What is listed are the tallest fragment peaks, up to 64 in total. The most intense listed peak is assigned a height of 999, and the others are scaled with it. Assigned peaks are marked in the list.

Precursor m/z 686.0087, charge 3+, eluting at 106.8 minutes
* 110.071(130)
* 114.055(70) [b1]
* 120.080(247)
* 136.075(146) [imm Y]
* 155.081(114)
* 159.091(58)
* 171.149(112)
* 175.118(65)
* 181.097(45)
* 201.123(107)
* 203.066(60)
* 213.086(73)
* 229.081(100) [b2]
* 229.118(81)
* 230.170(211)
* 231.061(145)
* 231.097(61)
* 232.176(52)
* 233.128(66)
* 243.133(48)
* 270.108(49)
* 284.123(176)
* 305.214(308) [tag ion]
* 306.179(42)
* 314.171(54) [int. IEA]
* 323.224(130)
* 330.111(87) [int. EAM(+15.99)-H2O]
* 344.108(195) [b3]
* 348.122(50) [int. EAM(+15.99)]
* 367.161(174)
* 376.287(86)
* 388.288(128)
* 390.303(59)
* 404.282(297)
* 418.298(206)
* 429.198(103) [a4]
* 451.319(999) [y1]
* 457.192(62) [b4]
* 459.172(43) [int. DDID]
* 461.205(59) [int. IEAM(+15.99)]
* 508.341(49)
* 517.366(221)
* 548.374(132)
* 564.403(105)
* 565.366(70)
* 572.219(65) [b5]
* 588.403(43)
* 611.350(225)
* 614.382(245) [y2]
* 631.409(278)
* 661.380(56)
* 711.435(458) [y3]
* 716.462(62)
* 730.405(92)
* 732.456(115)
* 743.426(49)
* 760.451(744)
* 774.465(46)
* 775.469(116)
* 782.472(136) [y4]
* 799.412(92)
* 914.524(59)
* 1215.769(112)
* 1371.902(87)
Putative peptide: (+42.01)-ADDIDIEAM(+15.99)LEAPYK(+304.21) 99%
Modifications: acetylation on the N-terminus, oxidation on M9 and a TMTpro tag on K15 | Calculated monoisotopic mass: 2055.0043 Da | Source protein: RNA-binding protein 39 (Rbm39, Q8VH51) | Location: 2-16 | Neutral mass: 2055.004 Da

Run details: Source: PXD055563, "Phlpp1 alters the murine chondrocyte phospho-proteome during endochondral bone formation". Organism: Mus musculus. The sample: material: chondrocytes; extract: total protein (unenriched); fraction: 09. Enzyme: trypsin. What were the spectra measured on? Orbitrap Fusion Lumos.